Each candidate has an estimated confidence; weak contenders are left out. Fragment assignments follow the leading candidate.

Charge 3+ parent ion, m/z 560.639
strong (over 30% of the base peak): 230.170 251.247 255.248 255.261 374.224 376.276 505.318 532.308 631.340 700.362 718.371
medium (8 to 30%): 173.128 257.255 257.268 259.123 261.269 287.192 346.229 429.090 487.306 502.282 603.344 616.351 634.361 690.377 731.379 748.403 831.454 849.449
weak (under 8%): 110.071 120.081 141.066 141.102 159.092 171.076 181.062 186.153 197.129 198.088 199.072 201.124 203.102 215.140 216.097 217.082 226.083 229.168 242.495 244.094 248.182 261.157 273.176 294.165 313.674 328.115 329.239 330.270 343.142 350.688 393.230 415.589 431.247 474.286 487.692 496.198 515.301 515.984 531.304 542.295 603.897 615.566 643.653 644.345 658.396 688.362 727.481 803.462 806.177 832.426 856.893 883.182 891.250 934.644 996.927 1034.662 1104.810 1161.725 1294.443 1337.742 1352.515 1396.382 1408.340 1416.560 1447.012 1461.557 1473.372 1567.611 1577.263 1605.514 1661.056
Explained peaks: 376.28 (y1 +K[TMT6plex]); 505.32 (y2 +E); 634.36 (y3 +E); 748.40 (y4 +N); 849.45 (y5 +T); 287.19 (b1 +[TMT6plex]-G); 374.22 (b2 +S); 631.34 (b4 +WA); 718.37 (b5 +S); 831.45 (b6 +L); 487.31 (y2-18); 616.35 (y3-18); 731.38 (y4-17); 832.43 (y5-17); 688.36 (y10-18(2+)); 542.30 (b3-18); 700.36 (b5-18); 346.23 (a2); 532.31 (a3); 603.34 (a4); 690.38 (a5); 803.46 (a6); 173.13 (int SL-28); 197.13 (int LT-18); 198.09 (int TN-18); 201.12 (int SL); 215.14 (int LT); 216.10 (int TN); 226.08 (int NE-18); 244.09 (int NE); 159.09 (immonium W); 230.17 (whole tag)
What it could be:
#1 [TMT6plex]-GSWASLTNEEK[TMT6plex]: 0.99
Formula: C68[13C]8H120N16[15N]2O24
Theoretical neutral mass: 1678.8932 Da
Bond coverage: 9 of 10
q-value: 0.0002
Protein's organism: Cyprinodon variegatus

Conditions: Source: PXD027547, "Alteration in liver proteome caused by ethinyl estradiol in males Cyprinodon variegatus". The specimen is from Cyprinodon variegatus. Conditions of this sample: run type: fraction series; material: liver; sex: male; TMT mix: 5 ethinyl estradiol 100 ng/L pools and 5 solvent control (DMSO) pools; time: 7 days exposure. Protease: trypsin. The mass spectrometer was LTQ Orbitrap Elite.